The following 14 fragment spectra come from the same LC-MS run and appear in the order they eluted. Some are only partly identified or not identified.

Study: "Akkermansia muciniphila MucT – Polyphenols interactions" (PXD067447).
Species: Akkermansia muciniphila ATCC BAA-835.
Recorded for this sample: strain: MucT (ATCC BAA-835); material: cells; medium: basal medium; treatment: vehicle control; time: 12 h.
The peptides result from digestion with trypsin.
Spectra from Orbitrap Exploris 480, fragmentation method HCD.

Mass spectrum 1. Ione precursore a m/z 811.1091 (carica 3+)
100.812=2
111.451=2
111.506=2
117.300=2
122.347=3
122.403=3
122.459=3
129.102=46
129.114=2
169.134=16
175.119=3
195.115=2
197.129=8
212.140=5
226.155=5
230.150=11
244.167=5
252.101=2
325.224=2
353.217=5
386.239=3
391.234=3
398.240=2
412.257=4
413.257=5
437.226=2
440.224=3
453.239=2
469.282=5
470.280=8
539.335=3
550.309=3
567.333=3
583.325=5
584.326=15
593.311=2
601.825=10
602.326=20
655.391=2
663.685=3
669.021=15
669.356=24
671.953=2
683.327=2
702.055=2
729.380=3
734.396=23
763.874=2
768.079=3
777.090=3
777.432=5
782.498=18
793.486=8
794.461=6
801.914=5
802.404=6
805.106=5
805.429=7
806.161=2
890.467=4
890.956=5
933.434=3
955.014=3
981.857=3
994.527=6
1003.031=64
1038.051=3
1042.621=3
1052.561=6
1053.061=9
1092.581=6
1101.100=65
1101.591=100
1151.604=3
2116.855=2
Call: TKPVPKPRPHYITANHASYPR at M+1
Confidence in the match: 0.85
Other possibilities: anything else, 0.15
Intensity explained: 34% | Backbone bonds with an ion: 9 of 20
Annotated peaks:
175.119: y1
593.311: y5
763.874: y13(2+)
890.467: y15(2+)
1003.031: y17(2+)
1052.561: y18(2+)
1101.100: y19(2+)
734.396: y19(3+)
777.090: y20(3+)
230.150: b2
955.014: b17(2+)
994.527: y17-NH3(2+)
1092.581: y19-NH3(2+)
212.140: b2-H2O
805.106: prec-NH3(3+)
325.224: int KPV
129.114: imm R
1053.061: y18(2+)+i

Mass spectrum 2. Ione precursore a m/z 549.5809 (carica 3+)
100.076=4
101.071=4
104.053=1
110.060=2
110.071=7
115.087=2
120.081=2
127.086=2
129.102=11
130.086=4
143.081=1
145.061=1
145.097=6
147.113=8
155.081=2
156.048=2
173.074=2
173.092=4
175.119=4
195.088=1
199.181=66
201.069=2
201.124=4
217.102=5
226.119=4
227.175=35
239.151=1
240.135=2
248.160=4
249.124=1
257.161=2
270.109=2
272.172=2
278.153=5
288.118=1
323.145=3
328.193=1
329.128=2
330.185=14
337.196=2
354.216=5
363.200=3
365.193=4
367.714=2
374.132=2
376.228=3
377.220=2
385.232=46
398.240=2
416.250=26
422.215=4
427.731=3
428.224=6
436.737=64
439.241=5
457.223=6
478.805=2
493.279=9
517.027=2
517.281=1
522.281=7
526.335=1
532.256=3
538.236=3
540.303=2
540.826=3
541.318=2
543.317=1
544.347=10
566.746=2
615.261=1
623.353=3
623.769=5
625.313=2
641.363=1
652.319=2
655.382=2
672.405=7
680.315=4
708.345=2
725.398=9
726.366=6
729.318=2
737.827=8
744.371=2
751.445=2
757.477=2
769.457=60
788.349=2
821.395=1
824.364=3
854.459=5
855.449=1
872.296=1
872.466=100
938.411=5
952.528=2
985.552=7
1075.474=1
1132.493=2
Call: ATDINGHNGDC[Propionamide]TVMK
Confidence in the match: 0.40
Other possibilities: anything else, 0.60
Annotated peaks:
147.113: y1
278.153: y2
377.220: y3
652.319: y5
824.364: y7
938.411: y8
1075.474: y9
538.236: y9(2+)
1132.493: y10
566.746: y10(2+)
623.769: y11(2+)
680.315: y12(2+)
737.827: y13(2+)
788.349: y14(2+)
173.092: b2
288.118: b3
129.102: y1-H2O
130.086: y1-NH3
615.261: y11-NH3(2+)
729.318: y13-NH3(2+)
155.081: b2-H2O
270.109: b3-H2O
145.097: a2
104.053: imm M
110.071: imm H

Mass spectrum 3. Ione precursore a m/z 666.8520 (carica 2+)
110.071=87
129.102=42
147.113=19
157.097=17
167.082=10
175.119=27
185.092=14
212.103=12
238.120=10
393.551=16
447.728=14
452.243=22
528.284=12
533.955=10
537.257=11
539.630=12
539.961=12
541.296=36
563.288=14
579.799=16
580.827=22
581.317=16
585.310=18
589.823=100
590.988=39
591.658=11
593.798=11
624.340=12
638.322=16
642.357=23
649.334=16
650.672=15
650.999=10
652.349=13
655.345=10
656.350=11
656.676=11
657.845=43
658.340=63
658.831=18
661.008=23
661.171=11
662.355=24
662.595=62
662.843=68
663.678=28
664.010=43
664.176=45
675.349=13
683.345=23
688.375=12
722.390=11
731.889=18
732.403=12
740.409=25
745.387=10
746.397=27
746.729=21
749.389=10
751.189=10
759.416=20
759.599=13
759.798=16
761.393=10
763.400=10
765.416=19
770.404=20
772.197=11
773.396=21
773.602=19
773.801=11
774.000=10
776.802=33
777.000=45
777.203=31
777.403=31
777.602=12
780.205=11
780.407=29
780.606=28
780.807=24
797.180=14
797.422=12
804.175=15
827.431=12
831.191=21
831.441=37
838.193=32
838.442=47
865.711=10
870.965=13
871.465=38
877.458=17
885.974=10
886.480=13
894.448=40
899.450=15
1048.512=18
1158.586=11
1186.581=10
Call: GDRAKLEEC[Propionamide]LK
Confidence in the match: 0.40
Other possibilities: anything else, 0.60
Annotated peaks:
147.113: y1
563.288: y4
580.827: y9(2+)
528.284: b5
770.404: b7
899.450: b8
537.257: b9(2+)
1186.581: b10
593.798: b10(2+)
129.102: y1-H2O
624.340: b6-NH3
871.465: a8
1158.586: a10
657.845: prec-H2O(2+)
658.340: prec-NH3(2+)

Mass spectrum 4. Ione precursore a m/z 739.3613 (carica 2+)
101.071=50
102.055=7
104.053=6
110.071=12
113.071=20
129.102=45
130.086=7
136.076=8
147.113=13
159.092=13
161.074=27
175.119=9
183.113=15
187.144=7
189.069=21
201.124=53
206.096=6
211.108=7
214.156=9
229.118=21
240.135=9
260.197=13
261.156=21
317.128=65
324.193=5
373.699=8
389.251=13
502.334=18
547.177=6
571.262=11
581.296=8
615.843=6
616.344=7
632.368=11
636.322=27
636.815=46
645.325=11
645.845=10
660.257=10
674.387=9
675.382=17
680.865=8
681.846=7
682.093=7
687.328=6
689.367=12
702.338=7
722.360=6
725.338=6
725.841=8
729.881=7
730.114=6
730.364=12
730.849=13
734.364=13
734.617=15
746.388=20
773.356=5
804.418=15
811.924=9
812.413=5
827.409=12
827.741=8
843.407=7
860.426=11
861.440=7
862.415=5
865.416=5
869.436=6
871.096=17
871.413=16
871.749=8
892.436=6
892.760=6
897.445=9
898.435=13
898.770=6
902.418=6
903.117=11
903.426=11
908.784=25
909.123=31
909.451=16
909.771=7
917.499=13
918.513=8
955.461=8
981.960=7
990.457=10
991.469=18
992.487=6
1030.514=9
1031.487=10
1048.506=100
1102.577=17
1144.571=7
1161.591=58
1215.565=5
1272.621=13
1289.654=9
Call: GMQLGN[Ammonia-loss]GYGDLKNK
Confidence in the match: 0.70
Other possibilities: anything else, 0.30
Annotated peaks:
147.113: y1
261.156: y2
389.251: y3
502.334: y4
674.387: y6
1048.506: y10
1161.591: y11
581.296: y11(2+)
1289.654: y12
645.325: y12(2+)
189.069: b2
317.128: b3
129.102: y1-H2O
130.086: y1-NH3
1031.487: y10-NH3
1144.571: y11-NH3
1272.621: y12-NH3
636.322: y12-H2O(2+)
636.815: y12-NH3(2+)
702.338: y13-NH3(2+)
161.074: a2
730.849: prec-NH3(2+)
101.071: imm Q
104.053: imm M
136.076: imm Y

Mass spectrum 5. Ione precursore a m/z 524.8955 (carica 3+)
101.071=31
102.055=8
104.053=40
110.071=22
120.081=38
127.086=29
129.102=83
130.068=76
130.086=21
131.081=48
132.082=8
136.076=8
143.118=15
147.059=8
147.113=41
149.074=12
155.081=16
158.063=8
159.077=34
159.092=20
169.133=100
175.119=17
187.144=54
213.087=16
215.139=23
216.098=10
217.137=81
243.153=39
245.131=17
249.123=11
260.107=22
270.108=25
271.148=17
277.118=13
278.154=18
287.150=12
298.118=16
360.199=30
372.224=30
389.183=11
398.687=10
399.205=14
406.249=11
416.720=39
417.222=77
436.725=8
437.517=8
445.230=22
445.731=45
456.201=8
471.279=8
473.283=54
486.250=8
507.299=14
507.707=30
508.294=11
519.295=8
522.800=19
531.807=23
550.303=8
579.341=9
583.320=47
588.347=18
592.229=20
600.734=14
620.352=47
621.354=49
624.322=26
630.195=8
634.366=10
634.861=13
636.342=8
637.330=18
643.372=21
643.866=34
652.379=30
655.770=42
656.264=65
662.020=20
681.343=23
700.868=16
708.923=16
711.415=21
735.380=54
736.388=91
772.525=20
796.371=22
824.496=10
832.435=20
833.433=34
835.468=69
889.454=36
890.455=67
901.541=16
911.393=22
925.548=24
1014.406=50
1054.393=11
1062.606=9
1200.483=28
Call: LMQWCDDC[Propionamide]TKMK
Confidence in the match: 0.90
Precursor mass error: +2.7 ppm | Intensity explained: 26% | Backbone bonds with an ion: 10 of 11 | Protein's organism: Akkermansia muciniphila
Annotated peaks:
147.113: y1
278.154: y2
406.249: y3
507.299: y4
681.343: y5
796.371: y6
398.687: y6(2+)
911.393: y7
456.201: y7(2+)
1014.406: y8
507.707: y8(2+)
1200.483: y9
245.131: b2
129.102: y1-H2O
130.086: y1-NH3
592.229: y9-NH3(2+)
655.770: y10-H2O(2+)
656.264: y10-NH3(2+)
217.137: a2
101.071: imm Q
104.053: imm M
159.092: imm W

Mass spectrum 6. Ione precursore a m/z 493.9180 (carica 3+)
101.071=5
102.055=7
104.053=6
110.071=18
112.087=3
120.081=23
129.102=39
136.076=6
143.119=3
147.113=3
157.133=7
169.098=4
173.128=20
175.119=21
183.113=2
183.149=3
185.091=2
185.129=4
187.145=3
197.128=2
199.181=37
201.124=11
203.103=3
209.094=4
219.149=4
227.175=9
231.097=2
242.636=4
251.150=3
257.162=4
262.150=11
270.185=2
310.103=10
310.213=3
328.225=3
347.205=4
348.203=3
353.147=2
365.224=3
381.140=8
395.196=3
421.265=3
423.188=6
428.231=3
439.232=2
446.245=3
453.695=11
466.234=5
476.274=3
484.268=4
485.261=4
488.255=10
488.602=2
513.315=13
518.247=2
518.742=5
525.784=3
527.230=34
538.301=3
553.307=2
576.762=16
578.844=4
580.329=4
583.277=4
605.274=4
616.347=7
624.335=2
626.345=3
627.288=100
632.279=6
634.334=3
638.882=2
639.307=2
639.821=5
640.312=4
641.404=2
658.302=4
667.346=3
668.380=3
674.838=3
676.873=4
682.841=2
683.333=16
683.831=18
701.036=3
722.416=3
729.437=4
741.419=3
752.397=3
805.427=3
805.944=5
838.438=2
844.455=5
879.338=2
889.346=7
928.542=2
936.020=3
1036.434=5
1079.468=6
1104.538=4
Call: LITVFGC[Propionamide]GGDRDR
Confidence in the match: 0.70
Other possibilities: anything else, 0.30
Annotated peaks:
175.119: y1
446.245: y3
453.695: y8(2+)
527.230: y9(2+)
576.762: y10(2+)
627.288: y11(2+)
683.831: y12(2+)
227.175: b2
328.225: b3
805.427: b7
1036.434: y9-NH3
310.213: b3-H2O
199.181: a2
173.128: int TV-CO
183.113: int TV-H2O
201.124: int TV
112.087: imm R-NH3
120.081: imm F

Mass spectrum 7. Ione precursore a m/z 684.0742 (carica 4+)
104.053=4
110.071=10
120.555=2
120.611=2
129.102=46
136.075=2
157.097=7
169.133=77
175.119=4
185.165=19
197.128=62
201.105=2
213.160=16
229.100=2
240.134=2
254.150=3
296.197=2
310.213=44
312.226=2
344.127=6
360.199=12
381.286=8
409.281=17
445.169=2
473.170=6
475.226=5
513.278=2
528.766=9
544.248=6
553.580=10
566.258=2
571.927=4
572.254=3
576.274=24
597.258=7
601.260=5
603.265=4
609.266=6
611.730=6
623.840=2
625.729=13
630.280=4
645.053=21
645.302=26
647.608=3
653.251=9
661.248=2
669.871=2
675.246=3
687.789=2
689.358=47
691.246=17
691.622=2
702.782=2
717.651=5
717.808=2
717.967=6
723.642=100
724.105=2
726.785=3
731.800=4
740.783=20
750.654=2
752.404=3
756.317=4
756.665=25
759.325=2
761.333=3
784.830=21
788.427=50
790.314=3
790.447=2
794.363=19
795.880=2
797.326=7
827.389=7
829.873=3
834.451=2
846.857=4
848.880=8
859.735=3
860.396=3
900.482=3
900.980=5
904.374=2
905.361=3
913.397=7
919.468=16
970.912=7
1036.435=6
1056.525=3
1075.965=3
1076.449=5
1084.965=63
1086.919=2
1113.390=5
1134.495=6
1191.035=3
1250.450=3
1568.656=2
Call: none found

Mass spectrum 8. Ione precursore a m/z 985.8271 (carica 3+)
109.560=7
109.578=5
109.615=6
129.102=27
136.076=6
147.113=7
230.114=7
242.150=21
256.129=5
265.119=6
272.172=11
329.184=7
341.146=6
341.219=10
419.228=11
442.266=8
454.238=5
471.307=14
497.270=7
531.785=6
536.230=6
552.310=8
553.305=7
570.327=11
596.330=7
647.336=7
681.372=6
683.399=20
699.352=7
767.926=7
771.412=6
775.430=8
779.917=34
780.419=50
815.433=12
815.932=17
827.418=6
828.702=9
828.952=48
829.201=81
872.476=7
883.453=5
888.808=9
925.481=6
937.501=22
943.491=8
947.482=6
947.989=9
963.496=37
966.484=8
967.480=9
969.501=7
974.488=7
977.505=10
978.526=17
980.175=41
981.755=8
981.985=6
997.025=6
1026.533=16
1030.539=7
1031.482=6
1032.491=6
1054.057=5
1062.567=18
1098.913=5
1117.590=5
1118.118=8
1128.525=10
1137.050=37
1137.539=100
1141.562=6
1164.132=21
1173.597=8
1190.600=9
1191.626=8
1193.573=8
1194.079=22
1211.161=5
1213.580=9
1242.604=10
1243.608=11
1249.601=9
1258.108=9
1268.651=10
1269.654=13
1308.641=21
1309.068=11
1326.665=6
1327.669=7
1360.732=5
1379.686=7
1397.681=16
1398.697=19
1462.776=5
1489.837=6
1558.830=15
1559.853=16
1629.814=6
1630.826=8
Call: AGIVTQLPNEFGVC[Propionamide]NVTDTGANPDAKPR
Confidence in the match: 0.35
Other possibilities: anything else, 0.65
Annotated peaks:
272.172: y2
471.307: y4
925.481: y9
1026.533: y10
1141.562: y11
1242.604: y12
1031.482: y19(2+)
1137.050: y21(2+)
1193.573: y22(2+)
242.150: b3
341.219: b4
442.266: b5
570.327: b6
683.399: b7
454.238: y9-H2O(2+)
1128.525: y21-NH3(2+)
552.310: b6-H2O
553.305: b6-NH3
1194.079: y22(2+)+i
1243.608: y12+i

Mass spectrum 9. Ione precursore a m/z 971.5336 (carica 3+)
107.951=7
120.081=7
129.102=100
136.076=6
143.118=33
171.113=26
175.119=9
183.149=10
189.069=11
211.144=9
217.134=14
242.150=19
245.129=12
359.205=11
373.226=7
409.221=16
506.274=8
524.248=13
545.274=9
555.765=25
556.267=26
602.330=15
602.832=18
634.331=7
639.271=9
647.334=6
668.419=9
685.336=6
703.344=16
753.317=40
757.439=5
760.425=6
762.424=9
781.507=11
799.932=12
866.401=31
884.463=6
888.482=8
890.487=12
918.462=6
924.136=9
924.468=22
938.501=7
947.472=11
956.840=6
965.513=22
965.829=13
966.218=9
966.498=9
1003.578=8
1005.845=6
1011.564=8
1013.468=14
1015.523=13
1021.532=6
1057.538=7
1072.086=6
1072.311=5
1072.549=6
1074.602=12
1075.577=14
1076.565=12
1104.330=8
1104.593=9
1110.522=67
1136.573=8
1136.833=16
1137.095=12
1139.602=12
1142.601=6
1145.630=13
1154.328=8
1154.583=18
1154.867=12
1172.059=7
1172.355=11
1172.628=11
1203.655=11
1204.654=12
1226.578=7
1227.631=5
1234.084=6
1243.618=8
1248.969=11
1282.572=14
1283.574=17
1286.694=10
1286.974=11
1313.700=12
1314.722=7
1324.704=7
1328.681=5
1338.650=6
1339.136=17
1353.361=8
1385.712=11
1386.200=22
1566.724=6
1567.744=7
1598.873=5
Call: IRDALVITEQSSPENLAALQKQFPSR at M+1
Confidence in the match: 0.99
Intensity explained: 19% | Backbone bonds with an ion: 14 of 25 | Protein's organism: Akkermansia muciniphila
Annotated peaks:
175.119: y1
359.205: y3
506.274: y4
634.331: y5
762.424: y6
890.487: y7
1003.578: y8
1074.602: y9
1145.630: y10
1598.873: y14
799.932: y14(2+)
1015.523: y18(2+)
668.419: b6
781.507: b7
1011.564: b9
1313.700: b12
1075.577: b20(2+)
1139.602: b21(2+)
1203.655: b22(2+)
245.129: y2-NH3
1057.538: y19-NH3(2+)
965.513: prec-NH3(3+)
120.081: imm F

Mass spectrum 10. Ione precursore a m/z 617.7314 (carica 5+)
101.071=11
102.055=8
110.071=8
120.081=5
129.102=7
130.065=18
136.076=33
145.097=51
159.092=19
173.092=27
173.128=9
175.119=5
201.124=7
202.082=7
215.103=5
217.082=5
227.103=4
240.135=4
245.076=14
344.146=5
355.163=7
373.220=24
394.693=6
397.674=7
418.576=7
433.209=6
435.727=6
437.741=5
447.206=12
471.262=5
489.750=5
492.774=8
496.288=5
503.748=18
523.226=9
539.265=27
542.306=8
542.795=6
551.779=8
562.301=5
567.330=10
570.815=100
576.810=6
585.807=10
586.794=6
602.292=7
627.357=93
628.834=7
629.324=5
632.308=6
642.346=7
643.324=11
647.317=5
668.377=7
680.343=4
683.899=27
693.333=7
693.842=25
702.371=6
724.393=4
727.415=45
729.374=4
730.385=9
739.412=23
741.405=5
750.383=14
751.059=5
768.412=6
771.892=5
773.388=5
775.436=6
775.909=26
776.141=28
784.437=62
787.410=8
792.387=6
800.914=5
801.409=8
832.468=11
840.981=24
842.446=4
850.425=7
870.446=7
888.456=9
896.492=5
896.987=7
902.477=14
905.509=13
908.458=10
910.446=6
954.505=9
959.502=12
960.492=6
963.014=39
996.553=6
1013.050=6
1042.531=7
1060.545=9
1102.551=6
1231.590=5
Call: TAPRIEAYGTVDELNSLIGVVRHSGVSSR at M+1
Confidence in the match: 0.99
Intensity explained: 64% | Backbone bonds with an ion: 18 of 28 | Protein's organism: Akkermansia muciniphila
Annotated peaks:
175.119: y1
729.374: y7
492.774: y9(2+)
542.306: y10(2+)
570.815: y11(2+)
627.357: y12(2+)
418.576: y12(3+)
683.899: y13(2+)
727.415: y14(2+)
784.437: y15(2+)
840.981: y16(2+)
905.509: y17(2+)
963.014: y18(2+)
642.346: y18(3+)
173.092: b2
668.377: b6
739.412: b7
902.477: b8
959.502: b9
1060.545: b10
562.301: y11-NH3(2+)
775.436: y15-H2O(2+)
832.468: y16-NH3(2+)
896.492: y17-H2O(2+)
896.987: y17-NH3(2+)
954.505: y18-NH3(2+)
1042.531: b10-H2O
693.333: b13-H2O(2+)
693.842: b13-NH3(2+)
750.383: b14-NH3(2+)
850.425: b16-H2O(2+)
145.097: a2
173.128: int TV-CO
201.124: int TV
202.082: int NS
215.103: int VD
217.082: int DE-CO
245.076: int DE
344.146: int VDE
496.288: int PRIE
567.330: int PRIEA
730.385: int PRIEAY
102.055: imm E
110.071: imm H
136.076: imm Y

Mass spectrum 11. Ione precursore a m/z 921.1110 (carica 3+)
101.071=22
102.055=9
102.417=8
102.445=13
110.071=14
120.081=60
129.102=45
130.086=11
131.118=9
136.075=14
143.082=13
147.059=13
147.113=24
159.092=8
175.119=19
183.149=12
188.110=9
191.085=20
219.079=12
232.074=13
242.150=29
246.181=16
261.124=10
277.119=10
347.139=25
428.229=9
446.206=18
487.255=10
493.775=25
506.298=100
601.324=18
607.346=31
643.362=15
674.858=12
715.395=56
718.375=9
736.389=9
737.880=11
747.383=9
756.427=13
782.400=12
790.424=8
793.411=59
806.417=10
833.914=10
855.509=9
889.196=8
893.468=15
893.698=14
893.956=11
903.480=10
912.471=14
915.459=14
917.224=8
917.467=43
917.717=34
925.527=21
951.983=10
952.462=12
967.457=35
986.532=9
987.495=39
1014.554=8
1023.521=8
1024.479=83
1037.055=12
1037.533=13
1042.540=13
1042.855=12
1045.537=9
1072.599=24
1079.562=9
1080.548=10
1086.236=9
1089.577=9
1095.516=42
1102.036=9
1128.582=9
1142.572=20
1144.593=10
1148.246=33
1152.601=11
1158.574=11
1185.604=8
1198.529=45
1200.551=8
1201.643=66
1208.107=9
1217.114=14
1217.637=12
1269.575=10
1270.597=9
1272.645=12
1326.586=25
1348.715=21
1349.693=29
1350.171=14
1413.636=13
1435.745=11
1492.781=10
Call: SMQVLRPLFEFSGACAGC[Propionamide]GETPYVK
Confidence in the match: 0.90
Precursor mass error: +1.4 ppm | Intensity explained: 57% | Backbone bonds with an ion: 20 of 24 | Protein's organism: Akkermansia muciniphila
Annotated peaks:
147.113: y1
246.181: y2
506.298: y4
607.346: y5
736.389: y6
793.411: y7
967.457: y8
1024.479: y9
1095.516: y10
1198.529: y11
1269.575: y12
1326.586: y13
1158.574: y21(2+)
1208.107: y22(2+)
219.079: b2
347.139: b3
446.206: b4
715.395: b6
925.527: b8
1072.599: b9
1201.643: b10
601.324: b10(2+)
1348.715: b11
674.858: b11(2+)
1435.745: b12
718.375: b12(2+)
1492.781: b13
782.400: b14(2+)
833.914: b15(2+)
129.102: y1-H2O
130.086: y1-NH3
737.880: b13-H2O(2+)
191.085: a2
232.074: int GC[Propionamide]
261.124: int PY
277.119: int FE
487.255: int PLFE
101.071: imm Q
102.055: imm E
120.081: imm F
136.075: imm Y

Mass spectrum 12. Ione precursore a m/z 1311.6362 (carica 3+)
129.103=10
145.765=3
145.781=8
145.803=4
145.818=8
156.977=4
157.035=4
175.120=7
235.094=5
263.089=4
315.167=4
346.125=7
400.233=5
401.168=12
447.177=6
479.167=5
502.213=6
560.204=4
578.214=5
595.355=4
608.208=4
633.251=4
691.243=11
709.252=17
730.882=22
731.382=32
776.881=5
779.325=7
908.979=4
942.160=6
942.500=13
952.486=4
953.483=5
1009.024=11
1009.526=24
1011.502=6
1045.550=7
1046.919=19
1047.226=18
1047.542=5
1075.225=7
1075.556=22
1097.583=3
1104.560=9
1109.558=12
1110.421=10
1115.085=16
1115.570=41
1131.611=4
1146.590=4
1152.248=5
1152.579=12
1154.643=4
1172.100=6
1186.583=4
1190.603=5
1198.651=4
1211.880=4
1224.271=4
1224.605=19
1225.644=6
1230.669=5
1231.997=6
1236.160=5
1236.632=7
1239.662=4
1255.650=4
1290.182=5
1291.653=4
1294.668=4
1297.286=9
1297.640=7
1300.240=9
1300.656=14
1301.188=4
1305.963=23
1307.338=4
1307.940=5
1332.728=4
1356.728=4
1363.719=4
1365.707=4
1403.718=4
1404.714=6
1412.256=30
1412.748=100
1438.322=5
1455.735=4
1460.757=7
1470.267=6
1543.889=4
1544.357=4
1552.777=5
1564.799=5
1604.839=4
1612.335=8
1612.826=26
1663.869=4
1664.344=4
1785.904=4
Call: MMTDETPSTDPKQQIPDLSGLADFQFGPAWARPGAR at M+1
Confidence in the match: 0.85
Other possibilities: anything else, 0.15
Intensity explained: 40% | Backbone bonds with an ion: 13 of 35 | Protein's organism: Akkermansia muciniphila
Annotated peaks:
175.120: y1
400.233: y4
1460.757: y13
730.882: y13(2+)
908.979: y17(2+)
952.486: y18(2+)
1009.024: y19(2+)
1115.085: y21(2+)
1363.719: y25(2+)
1412.256: y26(2+)
1612.335: y30(2+)
263.089: b2
479.167: b4
608.208: b5
709.252: b6
1403.718: y26-NH3(2+)
346.125: b3-H2O
691.243: b6-H2O
235.094: a2
731.382: y13(2+)+i
1009.526: y19(2+)+i
1412.748: y26(2+)+i
1612.826: y30(2+)+i

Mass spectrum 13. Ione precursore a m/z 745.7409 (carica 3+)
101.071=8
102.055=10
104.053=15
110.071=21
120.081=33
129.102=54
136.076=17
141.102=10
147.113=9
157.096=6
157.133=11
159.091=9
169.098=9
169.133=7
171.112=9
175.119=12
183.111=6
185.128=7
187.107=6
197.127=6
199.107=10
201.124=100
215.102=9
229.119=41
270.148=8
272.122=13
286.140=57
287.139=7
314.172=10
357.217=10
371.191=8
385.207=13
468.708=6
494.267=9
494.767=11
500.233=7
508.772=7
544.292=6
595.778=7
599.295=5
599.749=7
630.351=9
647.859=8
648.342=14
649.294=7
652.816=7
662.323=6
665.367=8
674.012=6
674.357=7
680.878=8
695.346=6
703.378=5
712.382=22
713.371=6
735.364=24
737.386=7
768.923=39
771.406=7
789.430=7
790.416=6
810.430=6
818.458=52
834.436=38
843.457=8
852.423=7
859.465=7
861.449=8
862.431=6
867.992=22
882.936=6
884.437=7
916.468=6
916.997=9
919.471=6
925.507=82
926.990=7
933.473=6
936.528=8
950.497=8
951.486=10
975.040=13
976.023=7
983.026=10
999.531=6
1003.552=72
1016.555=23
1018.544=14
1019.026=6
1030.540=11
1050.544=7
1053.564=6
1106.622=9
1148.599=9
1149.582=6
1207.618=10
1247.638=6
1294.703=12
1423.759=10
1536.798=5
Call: DLGVDVVLESTGLFTKRDAAK at M+1
Confidence in the match: 0.99
Intensity explained: 54% | Backbone bonds with an ion: 10 of 20 | Protein's organism: Akkermansia muciniphila
Annotated peaks:
147.113: y1
936.528: y8
1294.703: y12
647.859: y12(2+)
1423.759: y13
712.382: y13(2+)
768.923: y14(2+)
818.458: y15(2+)
867.992: y16(2+)
925.507: y17(2+)
975.040: y18(2+)
1003.552: y19(2+)
229.119: b2
286.140: b3
385.207: b4
500.233: b5
129.102: y1-H2O
703.378: y13-H2O(2+)
916.997: y17-NH3(2+)
201.124: a2
357.217: a4
157.096: int GV
171.112: int LG
187.107: int VD-CO
215.102: int VD
314.172: int VDV
371.191: int GVDV
102.055: imm E
120.081: imm F

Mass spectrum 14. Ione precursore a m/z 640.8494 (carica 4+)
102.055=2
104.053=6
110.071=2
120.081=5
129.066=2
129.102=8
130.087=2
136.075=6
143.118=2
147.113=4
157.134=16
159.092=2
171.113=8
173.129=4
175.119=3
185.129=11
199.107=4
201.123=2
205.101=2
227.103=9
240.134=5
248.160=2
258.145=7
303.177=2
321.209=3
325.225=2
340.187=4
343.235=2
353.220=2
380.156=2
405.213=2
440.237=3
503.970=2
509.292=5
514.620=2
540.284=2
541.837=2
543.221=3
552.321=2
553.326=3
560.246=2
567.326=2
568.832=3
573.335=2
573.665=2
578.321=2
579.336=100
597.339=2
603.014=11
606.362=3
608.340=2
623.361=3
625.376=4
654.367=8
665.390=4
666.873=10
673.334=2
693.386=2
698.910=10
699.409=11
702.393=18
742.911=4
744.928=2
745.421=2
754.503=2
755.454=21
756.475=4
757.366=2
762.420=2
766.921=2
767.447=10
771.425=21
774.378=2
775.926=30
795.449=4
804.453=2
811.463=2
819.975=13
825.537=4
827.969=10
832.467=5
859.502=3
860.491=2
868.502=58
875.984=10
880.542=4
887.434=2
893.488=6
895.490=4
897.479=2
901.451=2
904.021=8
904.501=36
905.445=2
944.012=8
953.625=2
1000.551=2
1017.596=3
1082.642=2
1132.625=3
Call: AGGPNYLTMLGSWEEKALPQKLR at M+1
Confidence in the match: 0.90
Intensity explained: 15% | Backbone bonds with an ion: 13 of 22 | Protein's organism: Akkermansia muciniphila
Annotated peaks:
175.119: y1
321.209: y5(2+)
825.537: y7
953.625: y8
541.837: y9(2+)
606.362: y10(2+)
742.911: y12(2+)
771.425: y13(2+)
514.620: y13(3+)
827.969: y14(2+)
552.321: y14(3+)
893.488: y15(2+)
944.012: y16(2+)
1000.551: y17(2+)
129.066: b2
560.246: b6
673.334: b7
774.378: b8
762.420: y13-H2O(2+)
380.156: b5-NH3
543.221: b6-NH3
102.055: imm E
104.053: imm M
136.075: imm Y
159.092: imm W